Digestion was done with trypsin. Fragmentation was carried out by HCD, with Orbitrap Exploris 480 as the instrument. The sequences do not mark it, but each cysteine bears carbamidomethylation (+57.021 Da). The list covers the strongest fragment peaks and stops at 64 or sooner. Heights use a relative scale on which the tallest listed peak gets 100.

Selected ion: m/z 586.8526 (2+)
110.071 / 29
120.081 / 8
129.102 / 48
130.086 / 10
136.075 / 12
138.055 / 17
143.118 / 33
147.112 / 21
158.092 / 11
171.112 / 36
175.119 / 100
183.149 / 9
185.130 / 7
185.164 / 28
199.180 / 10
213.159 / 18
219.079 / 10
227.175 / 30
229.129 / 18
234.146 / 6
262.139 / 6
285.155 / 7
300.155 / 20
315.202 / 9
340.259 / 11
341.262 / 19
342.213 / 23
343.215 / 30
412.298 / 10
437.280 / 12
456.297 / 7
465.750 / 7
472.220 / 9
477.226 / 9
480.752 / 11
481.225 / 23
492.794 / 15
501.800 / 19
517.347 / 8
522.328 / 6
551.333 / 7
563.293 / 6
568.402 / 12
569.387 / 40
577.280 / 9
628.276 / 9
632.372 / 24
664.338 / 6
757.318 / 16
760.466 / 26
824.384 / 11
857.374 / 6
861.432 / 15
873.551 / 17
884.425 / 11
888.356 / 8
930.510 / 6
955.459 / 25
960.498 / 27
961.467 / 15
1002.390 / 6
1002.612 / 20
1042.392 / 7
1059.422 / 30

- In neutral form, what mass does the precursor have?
  (m/z − 1.00728) × 2 = 1171.691 Da.

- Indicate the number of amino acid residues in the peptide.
  10 residues.

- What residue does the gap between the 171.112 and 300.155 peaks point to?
  The spacing of 129.043 matches glutamate (E), whose residue mass is 129.043.

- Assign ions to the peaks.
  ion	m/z
y1 +R	175.119
y4 +LTK	517.347
y5 +D	632.372
y6 +K	760.466
y7 +L	873.551
y7^2+	437.280
y8^2+ +E	501.800
y9^2+ +V	551.333
b2 +AV	171.112
b3 +E	300.155
y1-NH3	158.092
y8-H2O^2+	492.794
a2	143.118

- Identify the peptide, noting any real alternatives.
  AVELKDLTKR
Match confidence: very high, 99%
Apparently also in the isolation window: IGNMECAYSK [z=2] - y1 147.112, y2 234.146, b3 285.155, y5 628.276, y6 757.318, y7 888.356, y9 1059.422